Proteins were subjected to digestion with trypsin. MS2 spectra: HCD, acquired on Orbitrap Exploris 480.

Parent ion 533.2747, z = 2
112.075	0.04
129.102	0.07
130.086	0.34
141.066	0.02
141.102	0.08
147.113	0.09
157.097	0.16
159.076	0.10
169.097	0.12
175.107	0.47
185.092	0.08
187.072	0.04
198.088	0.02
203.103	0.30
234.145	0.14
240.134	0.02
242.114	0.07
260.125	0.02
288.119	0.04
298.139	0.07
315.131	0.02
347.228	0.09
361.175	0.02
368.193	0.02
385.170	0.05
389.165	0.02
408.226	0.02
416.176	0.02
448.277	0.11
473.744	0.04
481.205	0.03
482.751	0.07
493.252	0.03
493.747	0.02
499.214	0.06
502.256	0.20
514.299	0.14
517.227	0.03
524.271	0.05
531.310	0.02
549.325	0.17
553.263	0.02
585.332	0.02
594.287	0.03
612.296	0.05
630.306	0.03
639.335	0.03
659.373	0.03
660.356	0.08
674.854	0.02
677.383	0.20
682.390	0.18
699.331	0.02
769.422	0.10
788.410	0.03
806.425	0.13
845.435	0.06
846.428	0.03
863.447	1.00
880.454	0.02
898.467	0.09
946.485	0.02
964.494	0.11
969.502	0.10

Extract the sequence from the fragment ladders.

The 2+ precursor ion, m/z 533.2747, has neutral mass 1064.535 Da.

y ladder as read from the C-terminus, with water plus a proton (19.018) as the base:
y1 147.113: +128.095 = K
y2 234.145: +87.032 = S
y3 347.228: +113.083 = L/I
y4 448.277: +101.049 = T
y5 549.325: +101.048 = T
y6 677.383: +128.058 = Q
y7 806.425: +129.042 = E
y8 863.447: +57.022 = G
y9 964.494: +101.047 = T
MH+ minus the last y ion: 101.05 = T

b series, N-terminal end first, starting from the mass of a proton (1.007):
b2 203.103: +202.096 = perhaps A + M, or C + V, or T + T (order unknown)
b3 260.125: +57.022 = G
b4 389.165: +129.040 = E
b5 517.227: +128.062 = Q

matched_peptide = TTGEQTTLSK; calculated_mass = 1064.535 Da. The steps do not tell L from I, so the letters chosen there are not shown by the ladders.

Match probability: 0.99
Peak annotations:
147.113  y1
234.145  y2
347.228  y3
448.277  y4
549.325  y5
677.383  y6
806.425  y7
863.447  y8
964.494  y9
482.751  y9++
203.103  b2
260.125  b3
389.165  b4
517.227  b5
129.102  y1-H2O
130.086  y1-NH3
531.310  y5-H2O
659.373  y6-H2O
660.356  y6-NH3
788.410  y7-H2O
845.435  y8-H2O
846.428  y8-NH3
946.485  y9-H2O
473.744  y9-H2O++
185.092  b2-H2O
242.114  b3-H2O
499.214  b5-H2O
175.107  a2
524.271  precursor-H2O++
141.066  int TG-H2O
159.076  int TG
187.072  int GE
288.119  int TGE
315.131  int GEQ
416.176  int TGEQ